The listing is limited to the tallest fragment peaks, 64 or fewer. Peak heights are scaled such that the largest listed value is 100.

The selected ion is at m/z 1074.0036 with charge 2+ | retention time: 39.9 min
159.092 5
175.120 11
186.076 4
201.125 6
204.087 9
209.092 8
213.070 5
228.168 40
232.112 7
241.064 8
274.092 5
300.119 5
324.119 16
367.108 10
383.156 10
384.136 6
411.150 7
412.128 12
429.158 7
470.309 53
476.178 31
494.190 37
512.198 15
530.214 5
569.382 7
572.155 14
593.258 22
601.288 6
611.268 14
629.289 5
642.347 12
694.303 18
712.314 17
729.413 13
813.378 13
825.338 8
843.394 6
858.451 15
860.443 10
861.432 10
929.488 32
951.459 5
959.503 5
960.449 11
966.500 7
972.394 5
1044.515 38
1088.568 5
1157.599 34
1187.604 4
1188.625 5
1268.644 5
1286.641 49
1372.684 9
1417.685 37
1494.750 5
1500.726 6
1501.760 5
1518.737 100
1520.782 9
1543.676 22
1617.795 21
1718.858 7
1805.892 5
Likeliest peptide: EPDSTVTMELDAEC(+57.02)VPVVR (high)
Modified residues: carbamidomethylation on C14; Calculated mass: 2145.9922 Da; Error: +0.2 ppm; Organism: Equus caballus; Order not fixed by the main ion series: E1-D3, P16-V18
Assigned peaks: 175.12: y1+ +R, 470.31: y4+ +PVV, 569.38: y5+ +V, 729.41: y6+ +C(+57.02), 858.45: y7+ +E, 929.49: y8+ +A, 1044.52: y9+ +D, 1157.60: y10+ +L, 1286.64: y11+ +E, 1417.69: y12+ +M, 1518.74: y13+ +T, 1617.80: y14+ +V, 1718.86: y15+ +T, 1805.89: y16+ +S, 429.16: b4+, 530.21: b5+ +T, 629.29: b6+ +V, 1268.64: y11-H2O+, 1500.73: y13-H2O+, 209.09: b2-H2O+, 324.12: b3-H2O+, 411.15: b4-H2O+, 512.20: b5-H2O+, 611.27: b6-H2O+, 712.31: b7-H2O+, 972.39: b9-H2O+, 601.29: a6+, 201.13: int TV, 300.12: int PDS

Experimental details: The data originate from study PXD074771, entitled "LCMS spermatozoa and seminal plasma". Sampled organism(s): Equus caballus. Experimental condition: material: seminal plasma. Digestion: trypsin. Run on Q Exactive HF, fragmented with HCD.